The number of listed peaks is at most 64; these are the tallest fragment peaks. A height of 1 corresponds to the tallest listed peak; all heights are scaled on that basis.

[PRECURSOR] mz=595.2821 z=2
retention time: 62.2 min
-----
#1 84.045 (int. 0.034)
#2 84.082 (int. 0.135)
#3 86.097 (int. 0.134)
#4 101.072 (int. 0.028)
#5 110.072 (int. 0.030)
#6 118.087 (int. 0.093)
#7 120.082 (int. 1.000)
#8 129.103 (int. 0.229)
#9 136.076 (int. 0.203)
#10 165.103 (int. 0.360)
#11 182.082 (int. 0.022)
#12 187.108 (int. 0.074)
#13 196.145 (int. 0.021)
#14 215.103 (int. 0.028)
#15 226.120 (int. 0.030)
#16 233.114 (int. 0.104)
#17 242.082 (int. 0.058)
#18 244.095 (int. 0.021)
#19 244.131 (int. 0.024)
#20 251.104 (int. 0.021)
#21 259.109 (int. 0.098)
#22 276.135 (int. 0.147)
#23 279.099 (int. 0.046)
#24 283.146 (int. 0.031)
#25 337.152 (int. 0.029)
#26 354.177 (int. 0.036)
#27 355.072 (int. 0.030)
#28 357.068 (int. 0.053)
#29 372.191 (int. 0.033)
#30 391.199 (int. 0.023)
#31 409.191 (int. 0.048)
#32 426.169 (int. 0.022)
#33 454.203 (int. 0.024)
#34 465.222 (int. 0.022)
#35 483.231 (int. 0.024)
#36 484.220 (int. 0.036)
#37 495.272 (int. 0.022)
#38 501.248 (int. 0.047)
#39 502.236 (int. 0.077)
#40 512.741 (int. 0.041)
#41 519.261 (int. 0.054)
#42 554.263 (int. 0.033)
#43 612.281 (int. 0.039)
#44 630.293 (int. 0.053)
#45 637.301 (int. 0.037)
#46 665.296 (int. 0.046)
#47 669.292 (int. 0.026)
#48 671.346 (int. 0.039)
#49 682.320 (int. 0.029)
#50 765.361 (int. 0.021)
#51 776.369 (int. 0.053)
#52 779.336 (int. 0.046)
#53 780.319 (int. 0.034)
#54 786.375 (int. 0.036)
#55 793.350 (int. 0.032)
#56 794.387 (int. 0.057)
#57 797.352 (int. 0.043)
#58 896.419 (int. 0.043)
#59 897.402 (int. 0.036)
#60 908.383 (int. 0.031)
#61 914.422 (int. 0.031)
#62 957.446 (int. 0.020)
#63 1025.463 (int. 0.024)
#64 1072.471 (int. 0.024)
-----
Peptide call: FQQDKFYDV
Match confidence: almost certain
Chemical formula: C56H76N12O17; Calculated mass: 1188.5451 Da; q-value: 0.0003; Precursor neutral mass: 1188.550 Da; Stretches of unproven order: F1-Q2, K5-F6
Fragment matches: 84.045 (imm(Q-NH3)), 84.082 (imm(K-NH3)), 101.072 (imm(Q)), 118.087 (y1), 120.082 (imm(F)), 136.076 (imm(Y)), 215.103 (y2-H2O), 233.114 (y2), 244.095 (internal QD), 244.131 (internal DK), 251.104 (internal YD-CO), 259.109 (b2-NH3), 276.135 (b2), 279.099 (internal YD), 372.191 (internal QDK), 391.199 (internal DKF), 426.169 (internal FYD), 512.741 (y8-H2O++), 519.261 (internal QDKF), 554.263 (internal DKFY), 630.293 (b5-NH3), 671.346 (y5), 776.369 (b6-H2O), 786.375 (y6), 794.387 (b6), 896.419 (y7-H2O), 897.402 (y7-NH3), 914.422 (y7), 957.446 (b7), 1025.463 (y8-NH3), 1072.471 (b8)

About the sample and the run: The biological material was derived from Homo sapiens. Experimental condition: extract: MHC class I immunoprecipitated peptides. The samples were not digested with a protease. Analysis was carried out on orbitrap.